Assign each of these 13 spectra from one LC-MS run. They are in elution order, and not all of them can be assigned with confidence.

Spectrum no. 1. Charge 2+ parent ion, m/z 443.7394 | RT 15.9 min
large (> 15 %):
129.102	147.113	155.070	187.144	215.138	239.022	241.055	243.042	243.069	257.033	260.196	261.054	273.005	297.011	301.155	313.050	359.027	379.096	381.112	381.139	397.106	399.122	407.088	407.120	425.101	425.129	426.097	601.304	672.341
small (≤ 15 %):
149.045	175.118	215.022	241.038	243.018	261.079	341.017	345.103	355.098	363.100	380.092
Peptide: TIAPNAGSR
ID confidence: low
Peak identities:
- 175.118: y1
- 601.304: y6
- 301.155: y6^2+
- 672.341: y7
- 215.138: b2
- 187.144: a2

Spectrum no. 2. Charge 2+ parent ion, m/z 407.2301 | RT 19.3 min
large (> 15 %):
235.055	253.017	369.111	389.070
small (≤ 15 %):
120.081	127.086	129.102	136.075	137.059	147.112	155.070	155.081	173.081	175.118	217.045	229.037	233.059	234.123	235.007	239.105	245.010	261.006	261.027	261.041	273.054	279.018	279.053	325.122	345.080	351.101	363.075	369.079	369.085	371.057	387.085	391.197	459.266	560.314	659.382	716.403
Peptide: PGVTNVAR
ID confidence: high
Theoretical neutral mass: 812.4505 Da | Explained intensity: 7% | From protein: Ribosomal protein S6 kinase alpha-5 (RPS6KA5, O75582) | Position in protein: 403-410
Peak identities:
- 175.118: y1
- 459.266: y4
- 560.314: y5
- 659.382: y6
- 716.403: y7
- 155.081: b2
- 127.086: a2

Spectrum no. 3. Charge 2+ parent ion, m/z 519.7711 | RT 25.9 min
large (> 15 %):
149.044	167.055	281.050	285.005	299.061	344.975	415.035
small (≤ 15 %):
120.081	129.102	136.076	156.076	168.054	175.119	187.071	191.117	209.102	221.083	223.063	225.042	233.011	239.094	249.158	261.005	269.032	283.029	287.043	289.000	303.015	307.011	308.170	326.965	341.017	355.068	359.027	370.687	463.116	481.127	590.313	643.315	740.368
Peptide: no confident match

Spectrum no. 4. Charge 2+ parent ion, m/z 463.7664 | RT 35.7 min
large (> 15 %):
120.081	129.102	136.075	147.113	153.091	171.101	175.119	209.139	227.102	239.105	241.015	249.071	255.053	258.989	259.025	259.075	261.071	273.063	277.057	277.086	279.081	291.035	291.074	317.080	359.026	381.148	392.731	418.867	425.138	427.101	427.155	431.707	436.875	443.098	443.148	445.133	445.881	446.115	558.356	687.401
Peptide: AAPELIQGK
ID confidence: moderate
Peak identities:
- 147.113: y1
- 558.356: y5
- 687.401: y6
- 392.731: y7^2+
- 129.102: y1-H2O

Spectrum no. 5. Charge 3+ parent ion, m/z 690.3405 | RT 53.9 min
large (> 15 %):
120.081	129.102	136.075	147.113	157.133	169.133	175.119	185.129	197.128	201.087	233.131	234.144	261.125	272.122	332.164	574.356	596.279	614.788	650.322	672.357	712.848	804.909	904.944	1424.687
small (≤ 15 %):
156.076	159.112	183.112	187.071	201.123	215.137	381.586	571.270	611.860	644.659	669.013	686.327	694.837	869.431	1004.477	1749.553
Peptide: M[+15.9949]LAEALPVSHGAHFSGDVSK
ID confidence: high
Theoretical neutral mass: 2068.0048 Da | Explained intensity: 61% | From protein: Exportin-T (XPOT, O43592) | Position in protein: 455-474 | Termini: one end was not made by the enzyme
Peak identities:
- 147.113: y1
- 234.144: y2
- 1004.477: y10
- 571.270: y11^2+
- 614.788: y12^2+
- 1424.687: y14
- 712.848: y14^2+
- 804.909: y16^2+
- 869.431: y17^2+
- 904.944: y18^2+
- 261.125: b2
- 332.164: b3
- 129.102: y1-H2O
- 197.128: b2-CH4SO
- 233.131: a2
- 157.133: internal-LA-CO
- 185.129: internal-LA
- 201.087: internal-AE
- 272.122: internal-AEA
- 120.081: immonium F

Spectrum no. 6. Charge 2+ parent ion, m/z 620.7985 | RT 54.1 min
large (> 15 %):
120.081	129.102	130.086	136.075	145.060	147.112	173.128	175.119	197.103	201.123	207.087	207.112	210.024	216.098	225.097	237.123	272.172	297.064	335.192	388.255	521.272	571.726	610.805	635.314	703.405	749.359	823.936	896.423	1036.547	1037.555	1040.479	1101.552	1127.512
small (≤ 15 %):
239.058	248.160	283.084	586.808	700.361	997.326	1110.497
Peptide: ISGSFNNWSTK
ID confidence: very high
Theoretical neutral mass: 1239.5884 Da | Explained intensity: 52% | From protein: 5'-AMP-activated protein kinase subunit beta-2 (PRKAB2, O43741) | Position in protein: 92-102 | Termini: one end was not made by the enzyme
Peak identities:
- 147.112: y1
- 248.160: y2
- 335.192: y3
- 521.272: y4
- 635.314: y5
- 749.359: y6
- 896.423: y7
- 1040.479: y9
- 1127.512: y10
- 201.123: b2
- 129.102: y1-H2O
- 130.086: y1-NH3
- 173.128: a2
- 145.060: internal-SG
- 120.081: immonium F

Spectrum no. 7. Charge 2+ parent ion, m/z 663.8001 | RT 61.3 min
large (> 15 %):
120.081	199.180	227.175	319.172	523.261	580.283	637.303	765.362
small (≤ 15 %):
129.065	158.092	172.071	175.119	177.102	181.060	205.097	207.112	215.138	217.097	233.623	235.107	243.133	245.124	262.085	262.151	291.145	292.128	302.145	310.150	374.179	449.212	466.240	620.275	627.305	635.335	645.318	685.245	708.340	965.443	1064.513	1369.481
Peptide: no confident match

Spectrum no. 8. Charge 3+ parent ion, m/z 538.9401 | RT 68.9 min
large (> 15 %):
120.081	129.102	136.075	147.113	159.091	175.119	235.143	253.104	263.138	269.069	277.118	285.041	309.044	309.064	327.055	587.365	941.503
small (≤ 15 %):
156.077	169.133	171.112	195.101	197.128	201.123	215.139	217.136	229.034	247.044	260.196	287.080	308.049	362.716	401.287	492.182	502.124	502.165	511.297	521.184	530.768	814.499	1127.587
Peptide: IGSTEWSETLHNLK
ID confidence: high
Theoretical neutral mass: 1613.8049 Da | Explained intensity: 14% | From protein: S-methyl-5'-thioadenosine phosphorylase (MTAP, Q13126) | Position in protein: 258-271 | Termini: one end was not made by the enzyme
Peak identities:
- 147.113: y1
- 260.196: y2
- 511.297: y4
- 941.503: y8
- 1127.587: y9
- 171.112: b2
- 129.102: y1-H2O
- 159.091: immonium W

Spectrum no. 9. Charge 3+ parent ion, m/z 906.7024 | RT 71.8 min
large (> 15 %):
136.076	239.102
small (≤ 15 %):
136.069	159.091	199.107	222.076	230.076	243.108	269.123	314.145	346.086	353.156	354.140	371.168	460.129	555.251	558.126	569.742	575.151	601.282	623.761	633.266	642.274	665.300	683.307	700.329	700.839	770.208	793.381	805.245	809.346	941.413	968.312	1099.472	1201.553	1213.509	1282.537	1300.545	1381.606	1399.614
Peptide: QGGAGPSQGSGGGTGGSVYTEDNDDDLYG
ID confidence: high
Theoretical neutral mass: 2717.0961 Da | Explained intensity: 72% | From protein: Transitional endoplasmic reticulum ATPase (VCP, P55072) | Position in protein: 778-806 | Termini: one end was not made by the enzyme
Peak identities:
- 239.102: y2
- 243.108: b3
- 314.145: b4
- 371.168: b5
- 555.251: b7
- 683.307: b8
- 1099.472: b14
- 1213.509: b16
- 1300.545: b17
- 1399.614: b18
- 353.156: b5-H2O
- 354.140: b5-NH3
- 665.300: b8-H2O
- 809.346: b10-H2O
- 1282.537: b17-H2O
- 1381.606: b18-H2O
- 230.076: internal-DN
- 346.086: internal-DDD
- 460.129: internal-DNDD
- 136.076: immonium Y

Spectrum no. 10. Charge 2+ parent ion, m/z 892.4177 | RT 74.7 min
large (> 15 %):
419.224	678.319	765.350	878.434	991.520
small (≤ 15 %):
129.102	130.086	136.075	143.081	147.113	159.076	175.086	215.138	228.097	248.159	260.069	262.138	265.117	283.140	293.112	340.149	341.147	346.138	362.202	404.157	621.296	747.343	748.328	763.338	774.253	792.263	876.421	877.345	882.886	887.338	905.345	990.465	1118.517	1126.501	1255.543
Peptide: EYASTLQNLC[+57.0215]NQVDK via the M+1 peak
ID confidence: high
Theoretical neutral mass: 1781.8254 Da | Explained intensity: 16% | From protein: Tyrosine-protein kinase Fer (FER, P16591) | Position in protein: 41-55
Peak identities:
- 147.113: y1
- 262.138: y2
- 763.338: y6
- 876.421: y7
- 990.465: y8
- 1118.517: y9
- 293.112: b2
- 129.102: y1-H2O
- 130.086: y1-NH3
- 346.138: b3-H2O
- 265.117: a2
- 136.075: immonium Y

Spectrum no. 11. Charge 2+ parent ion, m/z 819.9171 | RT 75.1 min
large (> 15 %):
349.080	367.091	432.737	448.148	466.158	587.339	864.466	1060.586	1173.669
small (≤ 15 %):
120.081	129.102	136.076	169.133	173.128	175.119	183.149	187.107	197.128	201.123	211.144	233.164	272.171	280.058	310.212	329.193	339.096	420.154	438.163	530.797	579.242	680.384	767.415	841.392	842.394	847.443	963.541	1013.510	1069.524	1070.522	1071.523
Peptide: C[+47.9847]QSVLPVPSTHIGPR
ID confidence: high
Theoretical neutral mass: 1637.8195 Da | Explained intensity: 88% | From protein: cGMP-dependent protein kinase 1 (PRKG1, Q13976) | Position in protein: 43-57
Peak identities:
- 175.119: y1
- 272.171: y2
- 329.193: y3
- 680.384: y6
- 767.415: y7
- 864.466: y8
- 432.737: y8^2+
- 963.541: y9
- 1060.586: y10
- 530.797: y10^2+
- 1173.669: y11
- 587.339: y11^2+
- 280.058: b2
- 367.091: b3
- 466.158: b4
- 579.242: b5
- 847.443: y8-NH3
- 349.080: b3-H2O
- 448.148: b4-H2O
- 339.096: a3
- 438.163: a4
- 169.133: internal-PV-CO
- 183.149: internal-LP-CO
- 187.107: internal-SV
- 197.128: internal-PV
- 211.144: internal-LP
- 310.212: internal-VLP

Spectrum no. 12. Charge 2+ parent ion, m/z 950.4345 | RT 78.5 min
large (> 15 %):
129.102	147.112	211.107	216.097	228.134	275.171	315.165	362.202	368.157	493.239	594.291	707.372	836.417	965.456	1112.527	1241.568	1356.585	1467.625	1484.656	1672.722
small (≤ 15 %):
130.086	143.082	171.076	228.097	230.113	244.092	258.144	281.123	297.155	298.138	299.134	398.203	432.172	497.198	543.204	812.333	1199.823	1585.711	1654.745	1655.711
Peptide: VQSTQDEFEELTMSQK
ID confidence: very high
Theoretical neutral mass: 1898.8568 Da | Explained intensity: 87% | From protein: Deoxycytidine kinase (DCK, P27707) | Position in protein: 61-76 | Termini: one end was not made by the enzyme
Peak identities:
- 147.112: y1
- 275.171: y2
- 362.202: y3
- 493.239: y4
- 594.291: y5
- 707.372: y6
- 836.417: y7
- 965.456: y8
- 1112.527: y9
- 1241.568: y10
- 1356.585: y11
- 1484.656: y12
- 1585.711: y13
- 1672.722: y14
- 228.134: b2
- 315.165: b3
- 129.102: y1-H2O
- 130.086: y1-NH3
- 258.144: y2-NH3
- 1467.625: y12-NH3
- 1655.711: y14-NH3
- 211.107: b2-NH3
- 297.155: b3-H2O
- 298.138: b3-NH3
- 398.203: b4-H2O
- 216.097: internal-QS
- 230.113: internal-TQ
- 244.092: internal-QD
- 432.172: internal-STQD

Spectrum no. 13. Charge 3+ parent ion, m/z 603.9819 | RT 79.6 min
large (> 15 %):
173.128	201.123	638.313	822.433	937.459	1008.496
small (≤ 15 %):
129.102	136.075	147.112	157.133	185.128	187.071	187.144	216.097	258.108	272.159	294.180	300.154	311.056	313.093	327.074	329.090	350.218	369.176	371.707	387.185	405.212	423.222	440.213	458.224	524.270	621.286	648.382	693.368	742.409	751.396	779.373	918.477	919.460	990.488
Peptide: IVHWDQLPQYQLNR
ID confidence: low
Peak identities:
- 693.368: y5
- 918.477: y7
- 350.218: b3
- 779.373: b6
- 136.075: immonium Y

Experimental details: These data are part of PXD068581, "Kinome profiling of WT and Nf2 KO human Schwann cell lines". Organism of origin: Homo sapiens. Kinome profiling of an immortalized human Schwann cell line (02.3 2lambda) comparing a control line with three NF2 knockout clones generated by CRISPR-Cas9, to find kinases altered by NF2 loss in schwannoma models. Kinases were enriched by multiplexed inhibitor beads and measured by LC-MS/MS. Recorded for this sample: strain: hTERT ipn02.3 2lambda Schwann cell line; material: cultured Schwann cells; genotype: NF2 knockout; clone: NF2 knockout clone 3; medium: DMEM with 10% fetal bovine serum; extract: multiplexed kinase inhibitor bead (MIB) enrichment. Protease: trypsin. Fragment spectra were generated by HCD and measured on Q Exactive HF.